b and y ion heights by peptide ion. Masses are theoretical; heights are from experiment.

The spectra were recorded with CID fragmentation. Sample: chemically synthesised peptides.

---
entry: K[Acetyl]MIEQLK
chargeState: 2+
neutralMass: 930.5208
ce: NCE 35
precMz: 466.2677
mass_to_charge: [147.113, 260.197, 302.153, 388.255, 415.237, 517.298, 544.280, 630.382, 672.339, 761.423, 785.423]
height: [4.0, 5.0, 27.0, 7.0, 17.0, 29.0, 5.0, 100.0, 5.0, 13.0, 10.0]
ann: ["y(1)+", "y(2)+", "b(2)+", "y(3)+", "b(3)+", "y(4)+", "b(4)+", "y(5)+", "b(5)+", "y(6)+", "b(6)+"]

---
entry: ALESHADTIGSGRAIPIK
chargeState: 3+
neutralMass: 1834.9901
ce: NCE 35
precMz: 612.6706
mass_to_charge: [185.128, 260.197, 314.171, 357.250, 377.750, 401.203, 413.190, 421.266, 449.777, 470.334, 498.243, 506.319, 538.262, 541.371, 556.843, 570.270, 648.321, 649.875, 683.839, 697.472, 718.404, 724.326, 740.381, 754.493, 761.920, 788.908, 825.374, 826.442, 841.525, 845.450, 882.984, 898.547, 938.458, 995.479, 1011.631, 1082.511, 1112.679, 1227.706, 1295.634, 1479.755]
height: [6.0, 3.0, 3.0, 24.0, 1.0, 4.0, 3.0, 3.0, 6.0, 4.0, 6.0, 6.0, 15.0, 8.0, 43.0, 5.0, 11.0, 50.0, 18.0, 6.0, 60.0, 19.0, 100.0, 8.0, 85.0, 18.0, 10.0, 94.0, 3.0, 75.0, 3.0, 11.0, 3.0, 2.0, 1.0, 2.0, 3.0, 1.0, 4.0, 1.0]
ann: ["b(2)+", "y(2)+", "b(3)+", "y(3)+", "y(7)++", "b(4)+", "b(8)++", "y(8)++", "y(9)++", "y(4)+", "b(10)++", "y(10)++", "b(5)+", "y(5)+", "y(11)++", "b(12)++", "b(13)++", "y(13)++", "b(14)++", "y(6)+", "y(14)++", "b(7)+", "b(15)++", "y(7)+", "y(15)++", "b(16)++", "b(8)+", "y(16)++", "y(8)+", "b(17)++", "y(17)++", "y(9)+", "b(9)+", "b(10)+", "y(10)+", "b(11)+", "y(11)+", "y(12)+", "b(13)+", "b(15)+"]

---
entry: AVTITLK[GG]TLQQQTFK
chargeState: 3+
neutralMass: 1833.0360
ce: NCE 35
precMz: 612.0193
mass_to_charge: [272.160, 390.206, 395.229, 446.748, 486.292, 497.272, 523.287, 528.327, 592.356, 599.376, 618.341, 651.346, 674.883, 720.414, 725.407, 770.938, 779.405, 781.949, 832.473, 841.514, 844.473]
height: [2.0, 2.0, 2.0, 3.0, 1.0, 7.0, 2.0, 1.0, 4.0, 10.0, 2.0, 4.0, 9.0, 1.0, 27.0, 2.0, 24.0, 12.0, 100.0, 2.0, 1.0]
ann: ["b(3)+", "y(6)++", "y(3)+", "y(7)++", "b(5)+", "y(8)++", "y(4)+", "b(9)++", "b(10)++", "b(6)+", "y(9)++", "y(5)+", "y(10)++", "b(12)++", "y(11)++", "b(13)++", "y(6)+", "y(12)++", "y(13)++", "b(7)+", "b(14)++"]

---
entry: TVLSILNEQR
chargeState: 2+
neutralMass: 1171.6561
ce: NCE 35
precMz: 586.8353
mass_to_charge: [175.119, 201.123, 303.178, 314.207, 386.719, 401.239, 430.235, 432.220, 486.777, 514.324, 536.311, 546.263, 627.408, 659.347, 741.451, 772.431, 859.463, 870.493, 972.547, 998.552]
height: [5.0, 20.0, 15.0, 14.0, 4.0, 11.0, 2.0, 18.0, 100.0, 24.0, 3.0, 73.0, 18.0, 97.0, 5.0, 25.0, 48.0, 5.0, 49.0, 7.0]
ann: ["y(1)+", "b(2)+", "y(2)+", "b(3)+", "y(6)++", "b(4)+", "y(7)++", "y(3)+", "y(8)++", "b(5)+", "y(9)++", "y(4)+", "b(6)+", "y(5)+", "b(7)+", "y(6)+", "y(7)+", "b(8)+", "y(8)+", "b(9)+"]

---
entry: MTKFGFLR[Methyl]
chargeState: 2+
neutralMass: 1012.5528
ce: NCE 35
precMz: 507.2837
mass_to_charge: [189.135, 233.095, 302.219, 361.190, 391.240, 441.763, 449.287, 565.280, 653.377, 712.349, 781.472, 825.433, 882.520]
height: [7.0, 7.0, 4.0, 10.0, 82.0, 24.0, 7.0, 2.0, 100.0, 1.0, 20.0, 4.0, 9.0]
ann: ["y(1)+", "b(2)+", "y(2)+", "b(3)+", "y(6)++", "y(7)++", "y(3)+", "b(5)+", "y(5)+", "b(6)+", "y(6)+", "b(7)+", "y(7)+"]

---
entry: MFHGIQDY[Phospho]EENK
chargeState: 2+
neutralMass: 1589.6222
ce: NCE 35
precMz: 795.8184
mass_to_charge: [261.156, 390.198, 416.175, 473.197, 519.241, 559.724, 586.281, 601.223, 656.764, 665.744, 714.339, 722.766, 730.298, 762.271, 829.366, 877.298, 1005.356, 1072.396, 1118.440, 1175.462, 1201.438, 1312.521, 1330.481, 1444.524]
height: [3.0, 2.0, 11.0, 6.0, 2.0, 2.0, 14.0, 2.0, 100.0, 2.0, 9.0, 2.0, 9.0, 16.0, 12.0, 8.0, 2.0, 4.0, 7.0, 34.0, 6.0, 4.0, 10.0, 5.0]
ann: ["y(2)+", "y(3)+", "b(3)+", "b(4)+", "y(4)+", "y(8)++", "b(5)+", "b(9)++", "y(10)++", "b(10)++", "b(6)+", "b(11)++", "y(11)++", "y(5)+", "b(7)+", "y(6)+", "y(7)+", "b(8)+", "y(8)+", "y(9)+", "b(9)+", "y(10)+", "b(10)+", "b(11)+"]

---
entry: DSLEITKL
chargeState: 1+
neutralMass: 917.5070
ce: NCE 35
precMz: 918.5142
mass_to_charge: [260.197, 316.150, 361.245, 445.193, 474.329, 558.277, 603.371, 659.325, 716.455, 787.420, 803.487]
height: [4.0, 11.0, 39.0, 99.0, 33.0, 61.0, 18.0, 100.0, 13.0, 26.0, 93.0]
ann: ["y(2)+", "b(3)+", "y(3)+", "b(4)+", "y(4)+", "b(5)+", "y(5)+", "b(6)+", "y(6)+", "b(7)+", "y(7)+"]

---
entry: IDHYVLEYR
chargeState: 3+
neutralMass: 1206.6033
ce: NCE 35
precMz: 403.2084
mass_to_charge: [175.119, 234.116, 290.658, 314.658, 338.182, 340.192, 366.177, 371.200, 421.724, 435.721, 467.225, 490.253, 529.241, 547.767, 580.309, 628.309, 679.377, 741.393]
height: [3.3, 2.2, 42.4, 13.0, 53.3, 2.2, 3.3, 15.2, 9.8, 10.9, 100.0, 4.3, 6.5, 41.3, 54.3, 59.8, 1.1, 7.6]
ann: ["y(1)+", "y(3)++", "y(4)++", "b(5)++", "y(2)+", "y(5)++", "b(3)+", "b(6)++", "y(6)++", "b(7)++", "y(3)+", "y(7)++", "b(4)+", "y(8)++", "y(4)+", "b(5)+", "y(5)+", "b(6)+"]

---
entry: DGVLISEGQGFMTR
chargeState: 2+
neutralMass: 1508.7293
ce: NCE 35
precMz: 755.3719
mass_to_charge: [272.124, 276.167, 385.208, 407.207, 498.292, 554.276, 563.271, 585.324, 611.297, 619.814, 669.348, 697.858, 714.367, 739.356, 771.388, 796.377, 899.447, 925.420, 956.468, 1012.452, 1103.537, 1125.536, 1234.577, 1238.620, 1335.625]
height: [5.0, 4.0, 16.0, 12.0, 22.0, 9.0, 2.0, 4.0, 22.0, 13.0, 3.0, 3.0, 16.0, 9.0, 3.0, 36.0, 12.0, 19.0, 5.0, 100.0, 12.0, 27.0, 6.0, 6.0, 2.0]
ann: ["b(3)+", "y(2)+", "b(4)+", "y(3)+", "b(5)+", "y(4)+", "y(10)++", "b(6)+", "y(5)+", "y(11)++", "y(12)++", "y(13)++", "b(7)+", "y(6)+", "b(8)+", "y(7)+", "b(9)+", "y(8)+", "b(10)+", "y(9)+", "b(11)+", "y(10)+", "b(12)+", "y(11)+", "b(13)+"]

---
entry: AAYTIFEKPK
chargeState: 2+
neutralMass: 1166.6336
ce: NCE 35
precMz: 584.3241
mass_to_charge: [244.166, 306.145, 372.261, 381.231, 407.193, 431.755, 501.303, 511.271, 513.287, 520.277, 548.805, 648.372, 667.345, 761.456, 796.388, 862.503, 924.483, 1021.535, 1025.567]
height: [14.0, 5.0, 21.0, 3.0, 13.0, 7.0, 18.0, 2.0, 85.0, 8.0, 13.0, 100.0, 4.0, 50.0, 8.0, 51.0, 7.0, 3.0, 13.0]
ann: ["y(2)+", "b(3)+", "y(3)+", "y(6)++", "b(4)+", "y(7)++", "y(4)+", "b(9)++", "y(8)++", "b(5)+", "y(9)++", "y(5)+", "b(6)+", "y(6)+", "b(7)+", "y(7)+", "b(8)+", "b(9)+", "y(8)+"]